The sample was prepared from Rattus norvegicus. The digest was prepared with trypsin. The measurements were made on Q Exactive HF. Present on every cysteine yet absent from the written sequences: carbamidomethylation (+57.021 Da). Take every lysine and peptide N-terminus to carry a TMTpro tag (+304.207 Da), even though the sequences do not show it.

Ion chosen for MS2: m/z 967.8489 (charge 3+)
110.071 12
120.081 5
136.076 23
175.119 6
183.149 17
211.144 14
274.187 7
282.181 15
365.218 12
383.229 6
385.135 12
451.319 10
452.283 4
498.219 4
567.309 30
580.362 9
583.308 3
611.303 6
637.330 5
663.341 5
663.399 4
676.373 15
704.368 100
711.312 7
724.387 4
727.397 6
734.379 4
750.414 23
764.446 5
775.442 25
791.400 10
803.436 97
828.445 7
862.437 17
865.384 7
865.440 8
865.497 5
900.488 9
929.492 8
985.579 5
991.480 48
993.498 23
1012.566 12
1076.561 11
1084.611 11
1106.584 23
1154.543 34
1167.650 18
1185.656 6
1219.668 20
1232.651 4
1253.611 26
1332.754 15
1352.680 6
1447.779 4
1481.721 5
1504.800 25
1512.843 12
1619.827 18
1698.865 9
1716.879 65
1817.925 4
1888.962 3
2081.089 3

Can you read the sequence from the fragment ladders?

The precursor m/z of 967.8489 at charge 3+ translates to a neutral mass of 2900.525 Da.

Beginning at water plus a proton (19.018), read the y ions from the C-terminus:
y1 175.119: +156.101 = R
y2 274.187: +99.068 = V
y 637.330: +363.143 = a stretch of undetermined residues
y 750.414: +113.084 = L/I
y 865.440: +115.026 = D
y 993.498: +128.058 = Q
y 1106.584: +113.086 = L/I
y 1219.668: +113.084 = L/I
y 1332.754: +113.086 = L/I
y 1447.779: +115.025 = D
y 1504.800: +57.021 = G
y 1619.827: +115.027 = maybe D
y 1716.879: +97.052 = P
y 1817.925: +101.046 = T
y 1888.962: +71.037 = A
Spacing between the final y ion and MH+: 1012.57 = a stretch of undetermined residues

Take a proton (1.007) as the start and read the b series from the N-terminus:
b1 452.283: +451.276 = F with the terminal +304.21
b2 567.309: +115.026 = D
b3 704.368: +137.059 = H
b4 803.436: +99.068 = V
b5 900.488: +97.052 = P
b7 1084.611: +184.123 = maybe A + L/I; order not shown
b8 1185.656: +101.045 = T

The complement of y 1888.962 lies 113.09 from b 900.488: L/I

What the steps support is FDHVPLATP<gap 115.027>GDLLLQDL<gap 363.143>VR; they leave the rest open. Leu and Ile weigh the same, so both are written L.

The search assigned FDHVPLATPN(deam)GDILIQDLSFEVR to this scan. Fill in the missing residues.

Gap 115.027 -> N(deam) (115.027)
Gap 363.143 -> SFE (363.143)
Whole peptide: calculated 2900.524 Da, measured 2900.525.

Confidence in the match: 99%
Marked peaks: y1 at 175.119 | y2 at 274.187 | y5 at 637.330 | y6 at 750.414 | y7 at 865.440 | y8 at 993.498 | y9 at 1106.584 | y10 at 1219.668 | y11 at 1332.754 | y12 at 1447.779 | y12^2+ at 724.387 | y13 at 1504.800 | y14 at 1619.827 | y15 at 1716.879 | y16 at 1817.925 | y17 at 1888.962 | b1 at 452.283 | b2 at 567.309 | b3 at 704.368 | b4 at 803.436 | b5 at 900.488 | b7 at 1084.611 | b8 at 1185.656 | b17^2+ at 1076.561 | y15-18 at 1698.865 | y19-18 at 2081.089 | b8-18 at 1167.650 | a3 at 676.373 | a4 at 775.442 | internal PL-28 at 183.149 | internal PL at 211.144 | internal PLA at 282.181 | internal PLAT at 383.229 | internal PN(deam)GD at 385.135 | internal PN(deam)GDI at 498.219 | internal PN(deam)GDIL at 611.303 | Imm-H at 110.071 | Imm-F at 120.081